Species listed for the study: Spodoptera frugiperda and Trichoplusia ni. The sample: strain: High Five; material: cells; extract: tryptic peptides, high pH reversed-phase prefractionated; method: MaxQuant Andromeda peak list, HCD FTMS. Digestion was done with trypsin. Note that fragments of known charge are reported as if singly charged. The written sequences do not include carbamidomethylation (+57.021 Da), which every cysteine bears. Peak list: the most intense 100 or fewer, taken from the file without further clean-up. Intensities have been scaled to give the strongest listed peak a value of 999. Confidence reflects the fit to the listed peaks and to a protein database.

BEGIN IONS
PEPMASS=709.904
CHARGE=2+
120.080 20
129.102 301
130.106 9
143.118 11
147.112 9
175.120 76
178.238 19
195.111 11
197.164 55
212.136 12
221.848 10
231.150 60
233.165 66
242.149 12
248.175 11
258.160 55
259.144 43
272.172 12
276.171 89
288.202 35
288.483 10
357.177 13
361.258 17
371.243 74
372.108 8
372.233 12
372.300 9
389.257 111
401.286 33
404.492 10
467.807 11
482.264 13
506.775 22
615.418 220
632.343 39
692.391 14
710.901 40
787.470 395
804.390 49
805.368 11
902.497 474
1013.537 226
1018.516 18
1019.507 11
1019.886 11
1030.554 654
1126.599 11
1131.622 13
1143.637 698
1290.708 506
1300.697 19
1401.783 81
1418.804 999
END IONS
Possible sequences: {"KFIQDGDTIILR": "99%"}
Formula: C64H107N17O19 | Matched intensity: 86% | Bonds covered: 9 of 11 | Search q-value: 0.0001 | Organism: Trichoplusia ni | Measured neutral mass: 1417.793 Da | Residues whose order the peaks leave open: G6-D7, T8-I9
Fragment matches:
Imm-F	120.080
y1	175.120
int(IQ)	242.149
a2	248.175
b2-18	258.160
b2-17	259.144
b2	276.171
y2	288.202
int(IQD)	357.177
a3	361.258
b3-18	371.243
b3-17	372.233
b3	389.257
y3	401.286
y9-18^2+	506.775
y5	615.418
b5	632.343
y7	787.470
b7	804.390
y8	902.497
y9-17	1013.537
b9	1018.516
y9	1030.554
y10-17	1126.599
b10	1131.622
y10	1143.637
y11	1290.708
prec	1418.804